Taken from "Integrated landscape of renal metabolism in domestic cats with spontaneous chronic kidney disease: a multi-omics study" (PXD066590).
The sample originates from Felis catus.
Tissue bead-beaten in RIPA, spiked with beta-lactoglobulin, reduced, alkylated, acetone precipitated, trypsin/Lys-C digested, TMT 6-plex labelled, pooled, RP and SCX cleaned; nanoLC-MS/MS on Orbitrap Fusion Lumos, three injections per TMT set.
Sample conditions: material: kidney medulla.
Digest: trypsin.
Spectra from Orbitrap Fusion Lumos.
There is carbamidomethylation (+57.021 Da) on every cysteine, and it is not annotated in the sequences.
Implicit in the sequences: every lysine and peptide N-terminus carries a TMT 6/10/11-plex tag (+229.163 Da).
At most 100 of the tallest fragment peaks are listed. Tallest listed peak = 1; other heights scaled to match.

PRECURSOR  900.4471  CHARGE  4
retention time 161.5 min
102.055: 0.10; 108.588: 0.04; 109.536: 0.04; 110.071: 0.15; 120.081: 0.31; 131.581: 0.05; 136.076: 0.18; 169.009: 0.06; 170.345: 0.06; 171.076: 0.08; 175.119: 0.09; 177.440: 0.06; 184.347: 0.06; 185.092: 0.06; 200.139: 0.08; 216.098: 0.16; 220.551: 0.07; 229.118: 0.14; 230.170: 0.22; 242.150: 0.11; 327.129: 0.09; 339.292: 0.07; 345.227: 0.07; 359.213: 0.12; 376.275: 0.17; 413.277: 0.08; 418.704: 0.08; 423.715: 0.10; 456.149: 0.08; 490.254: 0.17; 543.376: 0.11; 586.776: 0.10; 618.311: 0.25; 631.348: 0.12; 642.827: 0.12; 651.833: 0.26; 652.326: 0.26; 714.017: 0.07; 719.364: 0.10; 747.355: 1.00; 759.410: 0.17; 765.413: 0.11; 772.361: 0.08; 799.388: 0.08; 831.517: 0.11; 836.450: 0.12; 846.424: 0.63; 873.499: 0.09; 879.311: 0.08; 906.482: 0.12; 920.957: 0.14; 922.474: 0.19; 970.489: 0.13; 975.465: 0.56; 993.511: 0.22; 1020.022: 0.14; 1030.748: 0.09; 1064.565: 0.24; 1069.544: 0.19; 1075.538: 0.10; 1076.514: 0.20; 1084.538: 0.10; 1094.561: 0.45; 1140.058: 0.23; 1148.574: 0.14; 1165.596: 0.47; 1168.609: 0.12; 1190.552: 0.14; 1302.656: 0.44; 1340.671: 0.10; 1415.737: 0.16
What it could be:
  EMQEVETNLQEVVFDYLHATAYQNTALGR (high)
Precursor mass error: -0.5 ppm
Backbone bonds with an ion: 23 of 28
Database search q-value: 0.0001
From protein: Mitochondrial-processing peptidase subunit beta (PMPCB, A0ABI7XW26)
Location: 181-209
Order not shown by the fragments: F14-Y16, N24-A26, L27-G28
Peak assignments:
175.119  y(1)
345.227  y(3)
631.348  y(6)
759.410  y(7)
922.474  y(8)
993.511  y(9)
1094.561  y(10)
1165.596  y(11)
1302.656  y(12)
651.833  y(12)++
1415.737  y(13)
920.957  y(16)++
970.489  y(17)++
1020.022  y(18)++
1084.538  y(19)++
1148.574  y(20)++
359.213  b(1)
490.254  b(2)
618.311  b(3)
747.355  b(4)
846.424  b(5)
975.465  b(6)
1076.514  b(7)
1190.552  b(8)
642.827  y(12)-H2O++
1075.538  y(19)-H2O++
1140.058  y(20)-NH3++
719.364  a(4)
216.098  internal TN
229.118  internal EV
242.150  internal LQ
102.055  imm(E)
110.071  imm(H)
120.081  imm(F)
136.076  imm(Y)
230.170  tag ion